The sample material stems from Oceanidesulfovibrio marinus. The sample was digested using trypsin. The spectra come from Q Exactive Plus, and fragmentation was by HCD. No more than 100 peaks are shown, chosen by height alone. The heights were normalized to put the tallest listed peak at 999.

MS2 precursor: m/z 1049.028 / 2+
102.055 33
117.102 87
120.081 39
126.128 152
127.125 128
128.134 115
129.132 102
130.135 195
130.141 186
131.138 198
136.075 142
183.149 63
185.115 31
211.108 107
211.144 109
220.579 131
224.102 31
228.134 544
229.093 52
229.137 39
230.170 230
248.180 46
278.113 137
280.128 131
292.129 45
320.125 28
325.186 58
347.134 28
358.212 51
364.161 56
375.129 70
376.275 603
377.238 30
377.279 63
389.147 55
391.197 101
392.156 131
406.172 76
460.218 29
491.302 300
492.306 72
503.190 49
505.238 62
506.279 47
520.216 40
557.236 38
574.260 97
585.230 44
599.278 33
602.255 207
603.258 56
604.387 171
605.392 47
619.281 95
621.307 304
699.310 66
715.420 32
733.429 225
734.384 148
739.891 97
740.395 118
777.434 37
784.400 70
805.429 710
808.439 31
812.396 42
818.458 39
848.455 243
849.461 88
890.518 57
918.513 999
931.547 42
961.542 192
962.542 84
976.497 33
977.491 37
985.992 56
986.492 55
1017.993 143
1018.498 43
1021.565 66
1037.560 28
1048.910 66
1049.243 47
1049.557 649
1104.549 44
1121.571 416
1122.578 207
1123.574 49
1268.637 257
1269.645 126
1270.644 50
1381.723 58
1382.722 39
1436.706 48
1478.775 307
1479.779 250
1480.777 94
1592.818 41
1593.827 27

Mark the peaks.
y1 +K(tmt) at 376.275, y2 +D at 491.302, y3 +I at 604.387, y4 +E at 733.429, y5 +D at 848.455, y6 +L at 961.542, y7 +C(cam) at 1121.571, y8 +F at 1268.637, y9 +L at 1381.723, y10 +P at 1478.775, y10 2+ at 739.891, y11 +N at 1592.818, b2 +VQ at 228.134, b3 +Y at 391.197, b4 +N at 505.238, b5 +N at 619.281, b8 +PLF at 976.497, y4-H2O at 715.420, y7-NH3 at 1104.549, b2-NH3 at 211.108, b5-NH3 at 602.255, b6-NH3 at 699.310, b7-NH3 at 812.396, int. PL-CO at 183.149, int. PL at 211.144, int. NN at 229.093, int. YN at 278.113, int. QY at 292.129, int. NPL at 325.186, int. PLF at 358.212, int. C(cam)LD at 389.147, int. YNN at 392.156, int. QYN at 406.172, int. QYNN at 520.216, immonium E at 102.055, immonium F at 120.081, immonium Y at 136.075, cleaved tag at 230.170, reporter ion at 126.128, reporter ion at 127.125, reporter ion at 128.134, reporter ion at 129.132, reporter ion at 130.135, reporter ion at 130.141, reporter ion at 131.138, b2 isotope at 229.137, y1 isotope at 377.279, y2 isotope at 492.306, b5-NH3 isotope at 603.258, y3 isotope at 605.392, y10 2+ isotope at 740.395, y5 isotope at 849.461, y6 isotope at 962.542, b8 isotope at 977.491, y7 isotope at 1122.578, y7 2nd isotope at 1123.574, y8 isotope at 1269.645, y8 2nd isotope at 1270.644, y9 isotope at 1382.722, y10 isotope at 1479.779, y10 2nd isotope at 1480.777, y11 isotope at 1593.827

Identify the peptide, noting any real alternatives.
VQYNNPLFC(cam)LDEIDK(tmt)
Probability: 99%

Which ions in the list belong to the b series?
b2, b3, b4, b5 and b8.

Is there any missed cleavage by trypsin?
Zero.

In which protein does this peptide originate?
Lon protease (lon, A0ABX6NC79), residues 425 to 439.